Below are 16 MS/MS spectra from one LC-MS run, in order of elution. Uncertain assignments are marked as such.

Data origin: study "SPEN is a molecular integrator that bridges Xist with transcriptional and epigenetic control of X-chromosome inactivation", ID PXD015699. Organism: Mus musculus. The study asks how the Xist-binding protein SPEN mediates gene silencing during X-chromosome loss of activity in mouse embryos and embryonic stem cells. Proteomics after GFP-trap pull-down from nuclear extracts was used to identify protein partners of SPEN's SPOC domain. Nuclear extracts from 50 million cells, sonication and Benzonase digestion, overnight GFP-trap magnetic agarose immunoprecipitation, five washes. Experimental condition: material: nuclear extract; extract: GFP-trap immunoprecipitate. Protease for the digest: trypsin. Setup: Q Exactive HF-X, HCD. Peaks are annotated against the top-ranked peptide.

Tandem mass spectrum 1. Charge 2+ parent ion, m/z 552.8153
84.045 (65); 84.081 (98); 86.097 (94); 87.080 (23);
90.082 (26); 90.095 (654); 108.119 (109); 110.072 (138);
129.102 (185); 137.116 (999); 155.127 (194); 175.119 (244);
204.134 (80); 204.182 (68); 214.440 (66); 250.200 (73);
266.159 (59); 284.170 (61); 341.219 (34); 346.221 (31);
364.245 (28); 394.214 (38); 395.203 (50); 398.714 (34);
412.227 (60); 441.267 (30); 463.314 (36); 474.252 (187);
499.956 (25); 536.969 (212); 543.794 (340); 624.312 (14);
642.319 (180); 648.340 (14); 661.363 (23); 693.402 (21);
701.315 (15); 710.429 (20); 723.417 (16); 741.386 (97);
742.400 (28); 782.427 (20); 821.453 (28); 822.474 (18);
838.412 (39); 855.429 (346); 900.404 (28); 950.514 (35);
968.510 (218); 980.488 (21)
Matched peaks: 155.13 y1 +K(+8) | 968.51 y8 | 266.16 b2 +K(+8)E | 394.21 b3 +Q | 950.51 b8 | 137.12 y1-H2O | 250.20 y2-H2O | 693.40 y6-H2O | 821.45 y7-H2O | 84.05 E-H2O immonium | 86.10 L/I immonium
Assignment: K(+8)EQVNTELK(+8)
How sure: tentative, 45%
Not ruled out: none in contention

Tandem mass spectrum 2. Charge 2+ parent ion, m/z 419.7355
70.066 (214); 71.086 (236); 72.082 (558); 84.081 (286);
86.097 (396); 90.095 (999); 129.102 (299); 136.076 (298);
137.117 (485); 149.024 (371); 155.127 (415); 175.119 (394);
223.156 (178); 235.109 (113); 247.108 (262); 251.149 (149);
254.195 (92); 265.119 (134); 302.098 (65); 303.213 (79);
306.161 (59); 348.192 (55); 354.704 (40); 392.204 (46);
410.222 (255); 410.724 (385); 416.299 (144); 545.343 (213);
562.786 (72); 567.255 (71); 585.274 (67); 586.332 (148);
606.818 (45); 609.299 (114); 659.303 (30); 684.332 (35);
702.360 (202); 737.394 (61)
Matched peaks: 155.13 y1 +K(+8) | 254.20 y2 +V | 702.36 y6 | 585.27 b5 | 684.33 b6 +V | 137.12 y1-H2O | 567.26 b5-H2O | 410.72 parent-H2O++ | 302.10 int. GED | 72.08 V immonium
Assignment: K(+8)GEDFVK(+8)
How sure: doubtful, 35%
Not ruled out: none in contention

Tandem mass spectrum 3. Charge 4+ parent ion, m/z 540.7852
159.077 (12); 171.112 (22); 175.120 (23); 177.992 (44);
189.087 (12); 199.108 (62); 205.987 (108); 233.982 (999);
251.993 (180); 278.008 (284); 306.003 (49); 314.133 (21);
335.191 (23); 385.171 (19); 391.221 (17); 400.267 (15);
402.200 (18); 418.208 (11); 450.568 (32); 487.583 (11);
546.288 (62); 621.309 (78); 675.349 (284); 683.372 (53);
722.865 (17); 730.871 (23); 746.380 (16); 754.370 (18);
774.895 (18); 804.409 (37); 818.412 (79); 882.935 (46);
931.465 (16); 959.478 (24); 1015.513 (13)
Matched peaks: 335.19 y3 +TSK | 546.29 y5 +PN | 959.48 y9 | 675.35 y12++ +PHR | 450.57 y12+++ | 774.90 y14++ +AQ | 818.41 y15++ +S | 882.94 y16++ +E | 931.47 y17++ +P | 621.31 y17+++ | 171.11 b2 +GI | 683.37 b7 | 730.87 y13-NH3++ | 314.13 int. PES | 385.17 int. PESA | 391.22 int. PHR
Assignment: GIKPESAQPHRPTTNPNTSK
How sure: confident, 99%
Not ruled out: none in contention
Modifications: none
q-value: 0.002
Order not shown by the fragments: G1-I2, P9-R11, P12-N15, P16-N17, T18-K20

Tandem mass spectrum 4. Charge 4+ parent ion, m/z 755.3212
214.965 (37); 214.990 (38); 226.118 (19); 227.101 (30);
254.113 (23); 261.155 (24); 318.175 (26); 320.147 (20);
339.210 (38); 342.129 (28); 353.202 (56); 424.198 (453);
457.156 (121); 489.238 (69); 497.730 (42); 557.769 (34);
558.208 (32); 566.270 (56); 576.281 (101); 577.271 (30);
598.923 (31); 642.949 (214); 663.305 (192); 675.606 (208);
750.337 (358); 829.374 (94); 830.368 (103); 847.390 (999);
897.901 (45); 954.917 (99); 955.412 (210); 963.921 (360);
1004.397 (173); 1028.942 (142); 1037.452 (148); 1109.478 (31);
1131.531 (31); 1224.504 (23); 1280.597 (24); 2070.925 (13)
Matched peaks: 261.16 y2 +NK | 318.18 y3 +G | 489.24 y5 +GN | 576.28 y6 +S | 663.31 y7 +S | 750.34 y8 +S | 847.39 y9 +P | 424.20 y9++ | 497.73 y10++ +F | 1109.48 y11 +D | 1224.50 y12 +D | 557.77 b10++ | 598.92 b16+++ | 675.61 b18+++ +DD | 829.37 y9-H2O | 830.37 y9-NH3 | 963.92 b18-H3PO4++ | 1004.40 b18-NH3++ | 1037.45 b19-H3PO4++ | 227.10 int. PE | 342.13 int. PED | 457.16 int. PEDD
Assignment: QRTSGSGFHREGST(ph)PEDDFPSSSGNGNK
How sure: tentative, 40%
Not ruled out: QRTSGSGFHREGS(ph)TPEDDFPSSSGNGNK - doubtful, 25%; QRTS(ph)GSGFHREGSTPEDDFPSSSGNGNK - doubtful, 10%; QRTSGS(ph)GFHREGSTPEDDFPSSSGNGNK - doubtful, 10%
The site of the modification is ambiguous.
Protein's organism: Mus musculus

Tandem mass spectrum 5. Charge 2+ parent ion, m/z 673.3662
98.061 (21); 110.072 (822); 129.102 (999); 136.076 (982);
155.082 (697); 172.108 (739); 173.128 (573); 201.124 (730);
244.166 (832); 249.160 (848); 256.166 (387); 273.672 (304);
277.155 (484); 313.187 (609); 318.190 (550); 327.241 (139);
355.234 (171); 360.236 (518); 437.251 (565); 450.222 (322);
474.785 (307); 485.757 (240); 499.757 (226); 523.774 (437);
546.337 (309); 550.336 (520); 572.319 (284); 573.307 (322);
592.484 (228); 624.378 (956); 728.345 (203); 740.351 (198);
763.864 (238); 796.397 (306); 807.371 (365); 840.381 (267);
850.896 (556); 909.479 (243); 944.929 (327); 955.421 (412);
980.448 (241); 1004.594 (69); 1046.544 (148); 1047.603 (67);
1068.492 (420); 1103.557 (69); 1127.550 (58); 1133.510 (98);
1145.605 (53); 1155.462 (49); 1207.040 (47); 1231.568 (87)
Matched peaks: 244.17 y2 +PK | 796.40 y7 | 909.48 y8 +L | 1046.54 y9 +H | 523.77 y9++ | 1145.61 y10 +V | 573.31 y10++ | 201.12 b2 +TV | 437.25 b4 +VH | 550.34 b5 +L | 129.10 y1-H2O | 313.19 y3-H3PO4 | 474.79 y9-H3PO4++ | 1004.59 b10-H3PO4 | 173.13 a2 | 624.38 parent-H3PO4++ | 110.07 H immonium
Assignment: TVVHLLSGKS(ph)PK
How sure: leaning, 70%
Not ruled out: TVVHLLS(ph)GKSPK - doubtful, 5%
The site of the modification is ambiguous.

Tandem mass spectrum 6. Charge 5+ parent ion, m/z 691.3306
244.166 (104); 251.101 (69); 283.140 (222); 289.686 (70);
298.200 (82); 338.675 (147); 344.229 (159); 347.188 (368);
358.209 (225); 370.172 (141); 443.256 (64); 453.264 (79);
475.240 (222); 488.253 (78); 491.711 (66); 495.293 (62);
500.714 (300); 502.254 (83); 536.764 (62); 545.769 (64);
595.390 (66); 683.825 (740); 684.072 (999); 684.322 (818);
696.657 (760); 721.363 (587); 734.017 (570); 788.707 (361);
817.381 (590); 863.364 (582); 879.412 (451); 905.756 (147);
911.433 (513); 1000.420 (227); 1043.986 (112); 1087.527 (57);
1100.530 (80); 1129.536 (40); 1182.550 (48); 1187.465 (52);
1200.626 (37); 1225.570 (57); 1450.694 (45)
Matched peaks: 475.24 y3 +YHR | 863.36 y7 | 1000.42 y8 +H | 500.71 y8++ | 1043.99 y19++ | 1100.53 y20++ +L | 734.02 y20+++ | 1225.57 y22++ +SY | 817.38 y22+++ | 911.43 y25+++ +PGQ | 344.23 b3 +KSK | 721.36 b6 +S(ph)PI | 502.25 b9++ +PGQ | 545.77 b10++ +S | 491.71 y8-H2O++ | 453.26 b9-H3PO4++ | 536.76 b10-H2O++ | 251.10 int. SY | 283.14 int. PGQ | 370.17 int. PGQS
Assignment: KSKS(ph)PIPGQSYLGTERPSSVSSVHSEGDYHR
How sure: fairly confident, 85%
Not ruled out: none in contention
Modifications: phosphorylation on S4
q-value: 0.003
Protein's organism: Mus musculus
Order not shown by the fragments: K1-K3, S4-I6, P7-Q9, G13-V23, S25-D28, Y29-R31

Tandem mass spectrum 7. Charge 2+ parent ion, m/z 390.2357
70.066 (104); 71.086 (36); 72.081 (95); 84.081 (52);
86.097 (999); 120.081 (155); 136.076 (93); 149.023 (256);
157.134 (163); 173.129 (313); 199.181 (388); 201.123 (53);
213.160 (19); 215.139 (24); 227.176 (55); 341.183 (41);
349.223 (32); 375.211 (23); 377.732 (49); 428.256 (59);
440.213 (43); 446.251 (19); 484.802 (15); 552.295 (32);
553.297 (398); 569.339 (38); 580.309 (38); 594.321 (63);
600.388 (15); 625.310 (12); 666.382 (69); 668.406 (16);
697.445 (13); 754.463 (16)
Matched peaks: no ion series assigned
Assignment: unassigned

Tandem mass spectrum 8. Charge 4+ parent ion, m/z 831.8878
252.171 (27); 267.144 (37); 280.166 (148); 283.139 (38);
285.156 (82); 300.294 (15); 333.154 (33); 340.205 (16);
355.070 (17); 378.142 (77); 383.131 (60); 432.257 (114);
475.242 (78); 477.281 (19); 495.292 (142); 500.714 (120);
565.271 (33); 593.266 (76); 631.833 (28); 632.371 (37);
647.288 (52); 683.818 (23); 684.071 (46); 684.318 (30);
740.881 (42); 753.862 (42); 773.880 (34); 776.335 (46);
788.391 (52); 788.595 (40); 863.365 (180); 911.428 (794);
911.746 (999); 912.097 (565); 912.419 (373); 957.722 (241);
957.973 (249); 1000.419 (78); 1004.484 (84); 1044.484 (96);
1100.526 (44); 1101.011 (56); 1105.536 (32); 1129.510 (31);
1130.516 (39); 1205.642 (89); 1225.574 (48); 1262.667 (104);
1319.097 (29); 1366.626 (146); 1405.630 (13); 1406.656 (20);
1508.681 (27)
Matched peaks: 475.24 y3 +YHR | 647.29 y5 +GD | 776.34 y6 +E | 863.37 y7 +S | 1000.42 y8 +H | 500.71 y8++ | 1100.53 y20++ | 1225.57 y22++ +SY | 1366.63 y25++ +PGQ | 911.43 y25+++ | 383.13 b3 +SKS(ph) | 593.27 b5 +PI | 912.42 b26+++ | 285.16 b3-H3PO4 | 495.29 b5-H3PO4 | 1508.68 b14-NH3 | 565.27 a5 | 283.14 int. PGQ | 378.14 int. S(ph)PI
Assignment: SKS(ph)PIPGQSYLGTERPSSVSSVHSEGDYHR
How sure: leaning, 75%
Not ruled out: S(ph)KSPIPGQSYLGTERPSSVSSVHSEGDYHR - doubtful, 15%
The site of the modification is ambiguous.
Protein's organism: Mus musculus

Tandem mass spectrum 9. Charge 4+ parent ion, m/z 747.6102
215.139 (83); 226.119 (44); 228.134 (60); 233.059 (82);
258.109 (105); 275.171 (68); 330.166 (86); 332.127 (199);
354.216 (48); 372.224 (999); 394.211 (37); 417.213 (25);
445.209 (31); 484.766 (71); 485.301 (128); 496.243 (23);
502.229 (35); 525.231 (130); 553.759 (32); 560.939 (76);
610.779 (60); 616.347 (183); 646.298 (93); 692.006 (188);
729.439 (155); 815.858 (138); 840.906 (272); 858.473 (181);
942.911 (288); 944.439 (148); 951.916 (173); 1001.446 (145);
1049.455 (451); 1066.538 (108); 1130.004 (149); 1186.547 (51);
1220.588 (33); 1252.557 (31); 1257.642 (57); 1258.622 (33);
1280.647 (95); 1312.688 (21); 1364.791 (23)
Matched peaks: 275.17 y3 +AGK | 372.22 y4 +P | 616.35 y6 +MI | 729.44 y7 +I | 858.47 y8 +E | 496.24 b10++ | 553.76 b11++ +D | 610.78 b12++ +N | 646.30 b13++ +A | 815.86 b17++ | 951.92 b20++ +NGT | 1001.45 b21++ +V | 1130.00 b23++ +QE | 1186.55 b24++ +I | 354.22 y4-H2O | 484.77 y9-H2O++ | 942.91 b20-H2O++ | 226.12 int. PAG | 228.13 int. VQ | 258.11 int. QE | 502.23 int. QEIM
Assignment: GRGGPPGQFHDNAN(-nh3)GGQNGTVQEIMIPAGK
How sure: doubtful, 30%
Not ruled out: GRGGPPGQFHDNANGGQ(-nh3)NGTVQEIMIPAGK - doubtful, 10%
The site of the modification is ambiguous.

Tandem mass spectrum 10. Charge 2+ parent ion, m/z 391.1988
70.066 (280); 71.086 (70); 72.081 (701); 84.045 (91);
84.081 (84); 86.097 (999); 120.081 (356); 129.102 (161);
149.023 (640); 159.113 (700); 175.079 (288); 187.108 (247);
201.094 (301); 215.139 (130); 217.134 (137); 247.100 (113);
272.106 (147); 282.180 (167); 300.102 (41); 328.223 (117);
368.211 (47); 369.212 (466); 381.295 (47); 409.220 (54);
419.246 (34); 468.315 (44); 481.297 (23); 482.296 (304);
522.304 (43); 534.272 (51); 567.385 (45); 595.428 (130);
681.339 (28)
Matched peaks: no ion series assigned
Assignment: no reliable match

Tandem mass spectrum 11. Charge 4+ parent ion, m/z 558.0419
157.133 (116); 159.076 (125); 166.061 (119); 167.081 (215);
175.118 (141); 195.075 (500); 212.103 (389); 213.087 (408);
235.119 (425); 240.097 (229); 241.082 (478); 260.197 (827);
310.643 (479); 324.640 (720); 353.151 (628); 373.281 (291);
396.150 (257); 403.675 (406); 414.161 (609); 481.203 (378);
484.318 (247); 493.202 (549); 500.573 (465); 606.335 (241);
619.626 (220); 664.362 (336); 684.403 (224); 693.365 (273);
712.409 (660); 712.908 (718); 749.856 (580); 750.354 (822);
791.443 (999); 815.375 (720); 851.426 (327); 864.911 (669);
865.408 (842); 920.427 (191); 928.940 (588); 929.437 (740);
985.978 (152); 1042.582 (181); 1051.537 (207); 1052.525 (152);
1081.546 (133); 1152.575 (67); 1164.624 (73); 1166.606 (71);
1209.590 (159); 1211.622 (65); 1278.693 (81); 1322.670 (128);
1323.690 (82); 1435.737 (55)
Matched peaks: 260.20 y2 +LK | 373.28 y3 +L | 712.41 y12++ | 791.44 y14++ +GT | 414.16 b4 | 324.64 b6++ +PH | 353.15 b7++ +G | 403.68 b8++ +T | 749.86 b14++ | 815.38 b15++ +M | 864.91 b16++ +V | 928.94 b17++ +Q | 619.63 b17+++ | 484.32 y4-NH3 | 240.10 b2-H2O | 241.08 b2-NH3 | 396.15 b4-H2O | 493.20 b5-H2O | 920.43 b17-NH3++ | 159.08 int. GT | 235.12 int. PH | 693.37 int. PQRPVD | 712.91 y12++ iso1 | 750.35 b14++ iso1 | 865.41 b16++ iso1 | 929.44 b17++ iso1
Assignment: QES(-h2o)SPHGTPQRPVDMVQLLK
How sure: tentative, 40%
Not ruled out: QESS(-h2o)PHGTPQRPVDMVQLLK - tentative, 40%; QE(-h2o)SSPHGTPQRPVDMVQLLK - doubtful, 10%
The site of the modification is ambiguous.
Protein's organism: Mus musculus

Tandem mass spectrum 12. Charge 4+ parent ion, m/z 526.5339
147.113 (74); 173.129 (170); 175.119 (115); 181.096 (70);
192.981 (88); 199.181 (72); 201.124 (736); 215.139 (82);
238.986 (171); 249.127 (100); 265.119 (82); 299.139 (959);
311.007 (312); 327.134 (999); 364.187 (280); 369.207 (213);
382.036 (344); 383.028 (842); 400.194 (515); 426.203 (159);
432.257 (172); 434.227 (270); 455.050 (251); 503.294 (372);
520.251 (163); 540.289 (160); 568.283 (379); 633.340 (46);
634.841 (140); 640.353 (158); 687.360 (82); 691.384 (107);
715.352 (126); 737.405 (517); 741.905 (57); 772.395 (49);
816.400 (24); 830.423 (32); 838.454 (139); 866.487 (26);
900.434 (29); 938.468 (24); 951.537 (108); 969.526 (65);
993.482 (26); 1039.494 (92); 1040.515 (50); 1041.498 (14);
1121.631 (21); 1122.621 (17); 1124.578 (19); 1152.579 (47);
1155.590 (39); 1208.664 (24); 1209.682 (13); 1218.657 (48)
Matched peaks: 175.12 y1 +R | 432.26 y4 +LGS | 503.29 y5 +A | 640.35 y6 +H | 737.41 y7 +P | 369.21 y7++ | 838.45 y8 +T | 951.54 y9 +L | 400.19 b3 +RDQ | 249.13 b4++ +P | 568.28 b5 +A | 715.35 b6 +F | 816.40 b7 +T | 1039.49 b10 +PS(-h2o)G | 520.25 b10++ | 1152.58 b11 +I | 633.34 b12++ +L | 540.29 a5 | 687.36 a6 | 1124.58 a11
Assignment: RDQPAFTPS(-h2o)GILTPHALGSR
How sure: leaning, 70%
Not ruled out: RDQPAFT(-h2o)PSGILTPHALGSR - doubtful, 15%
The site of the modification is ambiguous.
Protein's organism: Mus musculus

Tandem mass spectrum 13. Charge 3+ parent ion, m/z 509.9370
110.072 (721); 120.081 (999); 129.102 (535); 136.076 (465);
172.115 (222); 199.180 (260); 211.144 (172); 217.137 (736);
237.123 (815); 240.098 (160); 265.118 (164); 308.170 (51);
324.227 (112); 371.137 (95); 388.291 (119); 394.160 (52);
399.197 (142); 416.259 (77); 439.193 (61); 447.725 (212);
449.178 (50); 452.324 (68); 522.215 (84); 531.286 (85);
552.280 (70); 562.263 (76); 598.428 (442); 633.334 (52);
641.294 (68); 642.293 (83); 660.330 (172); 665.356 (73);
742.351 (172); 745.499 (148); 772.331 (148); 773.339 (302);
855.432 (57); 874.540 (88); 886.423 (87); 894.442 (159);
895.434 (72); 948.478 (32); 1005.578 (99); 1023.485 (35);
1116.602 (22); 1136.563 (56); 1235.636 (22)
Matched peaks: 388.29 y3 +LKK | 598.43 y5 +PL | 745.50 y6 +F | 874.54 y7 +E | 1005.58 y8 +M | 265.12 b2 +TY | 394.16 b3 +E | 522.22 b4 +Q | 129.10 y1-H2O | 1116.60 y9-NH3 | 237.12 a2 | 324.23 int. PLL | 452.32 int. PLLK | 120.08 F immonium | 136.08 Y immonium
Assignment: TYEQMEFPLLKK via the M+1 peak
How sure: confident, 99%
Not ruled out: none in contention
Modifications: none
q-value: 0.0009
Protein's organism: Mus musculus
Order not shown by the fragments: T1-Y2, P8-L9, L10-K12

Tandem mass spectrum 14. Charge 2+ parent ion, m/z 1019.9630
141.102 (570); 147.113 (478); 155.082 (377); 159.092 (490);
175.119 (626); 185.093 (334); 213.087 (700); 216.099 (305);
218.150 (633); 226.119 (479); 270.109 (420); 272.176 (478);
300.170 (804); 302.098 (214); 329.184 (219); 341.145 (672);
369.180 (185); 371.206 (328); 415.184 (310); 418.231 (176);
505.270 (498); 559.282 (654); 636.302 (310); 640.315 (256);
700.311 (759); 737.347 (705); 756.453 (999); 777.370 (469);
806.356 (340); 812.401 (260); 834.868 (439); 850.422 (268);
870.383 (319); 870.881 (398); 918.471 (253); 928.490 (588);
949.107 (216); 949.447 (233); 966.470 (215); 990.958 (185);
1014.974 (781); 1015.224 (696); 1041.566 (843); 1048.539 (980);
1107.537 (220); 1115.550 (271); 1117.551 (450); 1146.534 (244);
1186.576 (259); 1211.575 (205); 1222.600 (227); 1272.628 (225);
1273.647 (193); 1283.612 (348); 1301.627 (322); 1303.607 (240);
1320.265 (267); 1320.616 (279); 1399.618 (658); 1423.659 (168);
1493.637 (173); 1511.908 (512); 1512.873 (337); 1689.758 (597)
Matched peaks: 147.11 y1 +K | 218.15 y2 +A | 418.23 y4 +AE | 505.27 y5 +S | 636.30 y6 +M | 850.42 y8 +LT | 1048.54 y10 +PT | 1399.62 y13 +PSS(ph) | 700.31 y13++ | 806.36 y15++ +PD | 834.87 y16++ +G | 870.38 y17++ +A | 300.17 b2 +LW | 371.21 b3 +A | 640.32 b6 +GPD | 737.35 b7 +P | 329.18 y3-H2O | 1117.55 y11-H3PO4 | 559.28 y11-H3PO4++ | 1301.63 y13-H3PO4 | 272.18 a2 | 226.12 int. AGP | 270.11 int. GPD | 341.15 int. AGPD | 159.09 W immonium | 870.88 y17++ iso1
Assignment: LWAGPDPSS(ph)PTLTMSAEAK
How sure: confident, 98%
Not ruled out: none in contention
Modifications: phosphorylation on S9
Order not shown by the fragments: L1-W2, P5-D6, S8-S9, P10-T11, L12-T13, A16-E17

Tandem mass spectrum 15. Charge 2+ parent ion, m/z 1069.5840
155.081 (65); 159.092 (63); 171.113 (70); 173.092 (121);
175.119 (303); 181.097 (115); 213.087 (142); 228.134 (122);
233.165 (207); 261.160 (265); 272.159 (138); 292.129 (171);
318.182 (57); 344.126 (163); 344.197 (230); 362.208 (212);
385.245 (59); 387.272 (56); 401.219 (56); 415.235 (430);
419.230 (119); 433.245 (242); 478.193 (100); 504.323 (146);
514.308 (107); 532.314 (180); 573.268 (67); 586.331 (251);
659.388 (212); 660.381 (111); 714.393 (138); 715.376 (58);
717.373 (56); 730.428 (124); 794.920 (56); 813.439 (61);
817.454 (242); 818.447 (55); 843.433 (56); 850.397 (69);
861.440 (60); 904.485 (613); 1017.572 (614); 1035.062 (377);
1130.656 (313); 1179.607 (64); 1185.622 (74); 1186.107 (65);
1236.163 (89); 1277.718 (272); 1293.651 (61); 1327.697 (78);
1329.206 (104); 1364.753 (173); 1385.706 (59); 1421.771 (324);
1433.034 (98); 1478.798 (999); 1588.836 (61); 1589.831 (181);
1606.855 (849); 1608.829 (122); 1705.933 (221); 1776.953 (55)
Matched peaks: 175.12 y1 +R | 387.27 y3 +LV | 659.39 y6 +GSQ | 730.43 y7 +A | 817.45 y8 +S | 904.49 y9 +S | 1017.57 y10 +L | 1130.66 y11 +I | 1277.72 y12 +F | 1364.75 y13 +S | 1421.77 y14 +G | 1478.80 y15 +G | 1606.86 y16 +Q | 1705.93 y17 +V | 1776.95 y18 +A | 261.16 b2 +FL | 362.21 b3 +T | 433.25 b4 +A | 532.31 b5 +V | 861.44 b9 | 1588.84 y16-H2O | 1589.83 y16-NH3 | 794.92 y16-H2O++ | 344.20 b3-H2O | 415.24 b4-H2O | 514.31 b5-H2O | 843.43 b9-H2O | 233.17 a2 | 155.08 int. TA-H2O | 171.11 int. AV | 173.09 int. TA | 228.13 int. VQ | 272.16 int. TAV | 292.13 int. GSF | 385.25 int. LTAV
Assignment: FLTAVQGGSFILSSAGSQLVR
How sure: leaning, 75%
Not ruled out: none in contention

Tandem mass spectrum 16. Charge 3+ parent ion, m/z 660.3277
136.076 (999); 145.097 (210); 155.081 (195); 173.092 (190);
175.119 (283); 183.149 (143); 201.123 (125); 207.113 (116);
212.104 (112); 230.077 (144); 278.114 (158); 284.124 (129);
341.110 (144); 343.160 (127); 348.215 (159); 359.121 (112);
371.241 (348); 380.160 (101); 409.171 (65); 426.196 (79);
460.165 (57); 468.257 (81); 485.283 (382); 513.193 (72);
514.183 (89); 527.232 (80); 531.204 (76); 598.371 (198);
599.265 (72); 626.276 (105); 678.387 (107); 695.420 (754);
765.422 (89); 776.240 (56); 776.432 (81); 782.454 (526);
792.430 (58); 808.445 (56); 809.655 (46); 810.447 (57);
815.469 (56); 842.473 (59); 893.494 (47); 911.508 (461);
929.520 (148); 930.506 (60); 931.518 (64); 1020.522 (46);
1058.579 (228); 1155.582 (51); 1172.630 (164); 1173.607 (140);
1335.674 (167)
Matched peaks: no ion series assigned
Assignment: no reliable match